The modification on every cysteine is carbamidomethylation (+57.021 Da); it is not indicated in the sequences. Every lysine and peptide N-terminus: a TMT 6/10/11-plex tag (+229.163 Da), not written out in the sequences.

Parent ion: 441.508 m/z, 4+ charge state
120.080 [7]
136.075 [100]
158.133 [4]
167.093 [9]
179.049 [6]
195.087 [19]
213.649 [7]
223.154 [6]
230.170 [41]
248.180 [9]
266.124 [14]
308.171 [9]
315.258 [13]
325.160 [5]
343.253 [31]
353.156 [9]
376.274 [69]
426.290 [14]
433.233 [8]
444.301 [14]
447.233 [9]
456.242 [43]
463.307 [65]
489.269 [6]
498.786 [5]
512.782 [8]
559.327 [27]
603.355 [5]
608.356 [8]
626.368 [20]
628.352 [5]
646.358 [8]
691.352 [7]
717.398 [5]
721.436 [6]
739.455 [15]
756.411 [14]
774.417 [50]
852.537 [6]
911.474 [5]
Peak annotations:
ion	m/z
imm. Y	136.075
y1	376.274
y2	463.307
b6	774.417
b7(2+)	456.242
tag ion	230.170
b1	343.253
b3	559.327
y3	626.368
internal GH	195.087
y4	739.455
b2-H2O	426.290
internal AGH	266.124
b6-H2O	756.411
b2	444.301
a1	315.258
internal GHI	308.171
internal GH-CO	167.093
b7-H2O(2+)	447.233
internal SAGH	353.156
b8(2+)	512.782
b4	646.358
y3-H2O	608.356
y4-H2O	721.436
y2-H2O(2+)	223.154
y5	852.537
b7	911.474
b5	717.398
b4-H2O	628.352
Best hit: ITDSAGHILYSK (prob. 0.99)
Elemental formula: C74[13C]8H133N17[15N]2O23
Calculated mass: 1762.0031 Da
Backbone bonds with an ion: 11 of 11
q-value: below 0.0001
Measured neutral mass: 1762.003 Da
Order not shown by the fragments: none

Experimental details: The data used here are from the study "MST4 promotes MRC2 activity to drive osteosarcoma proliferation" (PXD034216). Taxonomy: Homo sapiens. Conditions of this sample: strain: SaOS-2; material: osteosarcoma cells; tmt mix: MST4 overexpression and empty vector control, three replicates each. Digestion was done with trypsin. Spectra were acquired by HCD fragmentation; the instrument was Orbitrap Fusion.